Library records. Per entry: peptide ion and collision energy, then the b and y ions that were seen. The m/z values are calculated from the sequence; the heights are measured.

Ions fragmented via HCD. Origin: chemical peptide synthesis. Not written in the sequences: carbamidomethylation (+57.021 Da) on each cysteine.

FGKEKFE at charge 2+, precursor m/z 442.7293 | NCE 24
(148.060 37) (y1),(205.097 17) (b2),(295.129 26) (y2),(295.668 2) (b5++),(333.192 9) (b3),(340.684 44) (y5++),(369.195 100) (y6++),(423.224 10) (y3)
(462.235 16) (b4),(552.266 37) (y4),(590.330 28) (b5),(680.361 30) (y5),(737.383 94) (y6)

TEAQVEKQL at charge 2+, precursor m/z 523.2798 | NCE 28
(132.102 11) (y1),(231.098 100) (b2),(260.160 10) (y2),(302.135 21) (b3),(388.255 21) (y3),(408.235 6) (y7++),(430.193 16) (b4),(472.756 2) (y8++)
(517.298 24) (y4),(529.262 11) (b5),(616.366 34) (y5),(658.304 7) (b6),(744.425 17) (y6),(786.399 9) (b7),(815.462 63) (y7),(914.458 13) (b8)
(944.505 3) (y8)

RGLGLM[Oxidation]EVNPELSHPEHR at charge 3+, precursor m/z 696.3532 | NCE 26
(312.178 33) (y2),(538.273 100) (y4),(551.275 67) (y9++),(762.364 33) (y6),(875.448 67) (y7),(888.441 33) (b16++),(986.509 67) (b9),(1101.544 33) (y9)

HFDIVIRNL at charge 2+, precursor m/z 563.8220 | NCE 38
(132.102 2) (y1),(246.145 4) (y2),(285.135 64) (b2),(400.162 19) (b3),(402.246 13) (y3),(441.253 5) (b7++),(513.246 10) (b4),(515.330 14) (y4)
(612.314 10) (b5),(614.398 40) (y5),(725.398 1) (b6),(727.482 70) (y6),(842.509 100) (y7),(989.578 93) (y8)

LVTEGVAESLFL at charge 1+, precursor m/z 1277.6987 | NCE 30
(213.160 13) (b2),(279.170 19) (y2),(314.207 26) (b3),(443.250 22) (b4),(500.271 100) (b5),(599.340 97) (b6),(670.377 49) (b7),(799.420 43) (b8)
(886.452 35) (b9),(999.536 12) (b10)

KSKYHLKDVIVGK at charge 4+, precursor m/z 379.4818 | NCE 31
(147.113 37) (y1),(152.105 3) (y3++),(204.134 100) (y2),(208.647 3) (y4++),(216.134 9) (b2),(303.203 82) (y3),(322.679 1) (b5++),(334.191 2) (b8+++)
(344.229 3) (b3),(367.213 1) (b9+++),(416.287 13) (y4),(443.269 3) (b7++),(462.942 3) (y12+++),(500.782 12) (b8++),(504.814 2) (y9++),(515.355 2) (y5)
(550.317 21) (b9++),(586.345 2) (y10++),(606.859 3) (b10++),(644.352 2) (b5),(757.436 4) (b6),(885.531 2) (b7)

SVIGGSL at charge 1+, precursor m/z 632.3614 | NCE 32
(187.108 100) (b2),(219.134 33) (y2),(276.155 25) (y3),(300.192 22) (b3),(333.177 24) (y4),(357.213 11) (b4),(414.235 12) (b5),(446.261 72) (y5)

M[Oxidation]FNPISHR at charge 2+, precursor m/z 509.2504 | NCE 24
(175.119 7) (y1),(295.111 46) (b2),(305.177 6) (y5++),(312.178 6) (y2),(362.198 12) (y6++),(399.210 18) (y3),(409.154 30) (b3),(435.733 2) (y7++)
(506.207 2) (b4),(512.294 5) (y4),(609.347 100) (y5),(619.291 2) (b5),(723.390 52) (y6),(843.382 1) (b7),(870.458 8) (y7)

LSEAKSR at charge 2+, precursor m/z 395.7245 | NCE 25
(175.119 9) (y1),(201.123 28) (b2),(231.145 2) (y4++),(262.151 10) (y2),(295.666 14) (y5++),(330.166 10) (b3),(339.182 100) (y6++),(390.246 17) (y3)
(461.283 43) (y4),(590.326 62) (y5),(677.358 69) (y6)

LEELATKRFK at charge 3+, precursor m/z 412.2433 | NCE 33
(147.113 16) (y1),(243.134 28) (b2),(289.692 4) (y4++),(294.181 7) (y2),(340.216 15) (y5++),(372.177 12) (b3),(375.735 26) (y6++),(432.277 42) (y7++)
(450.282 32) (y3),(496.798 25) (y8++),(561.319 42) (y9++),(578.377 46) (y4),(679.425 73) (y5),(750.462 100) (y6),(863.546 33) (y7),(992.589 2) (y8)